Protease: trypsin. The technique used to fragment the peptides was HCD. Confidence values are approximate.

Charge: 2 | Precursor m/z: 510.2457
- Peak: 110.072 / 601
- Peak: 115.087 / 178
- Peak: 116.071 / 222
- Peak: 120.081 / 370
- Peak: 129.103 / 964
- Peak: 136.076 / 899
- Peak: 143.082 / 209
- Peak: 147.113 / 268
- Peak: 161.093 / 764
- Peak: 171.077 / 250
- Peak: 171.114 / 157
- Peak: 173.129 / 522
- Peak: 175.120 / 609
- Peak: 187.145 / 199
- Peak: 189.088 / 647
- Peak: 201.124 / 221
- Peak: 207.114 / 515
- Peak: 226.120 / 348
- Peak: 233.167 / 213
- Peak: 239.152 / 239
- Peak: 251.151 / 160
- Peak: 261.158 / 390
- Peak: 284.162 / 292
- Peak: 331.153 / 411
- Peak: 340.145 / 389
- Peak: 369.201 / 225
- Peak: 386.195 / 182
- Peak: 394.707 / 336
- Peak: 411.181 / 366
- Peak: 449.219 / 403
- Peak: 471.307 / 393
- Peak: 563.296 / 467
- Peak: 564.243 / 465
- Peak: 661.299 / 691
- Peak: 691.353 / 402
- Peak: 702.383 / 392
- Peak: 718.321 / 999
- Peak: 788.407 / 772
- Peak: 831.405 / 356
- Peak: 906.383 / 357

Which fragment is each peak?
147.11 y1 +K
261.16 y2 +N
449.22 y4 +GM
564.24 y5 +N[+0.9840]
661.30 y6 +P
331.15 y6^2
718.32 y7 +G
831.41 y8 +L
189.09 b2 +TS
129.10 y1-H2O
171.08 b2-H2O
284.16 b3-H2O
161.09 a2

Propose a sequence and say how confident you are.
TSLGPN[+0.9840]GMNK [firm]

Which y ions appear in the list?
y1, y2, y4, y5, y6, y7 and y8.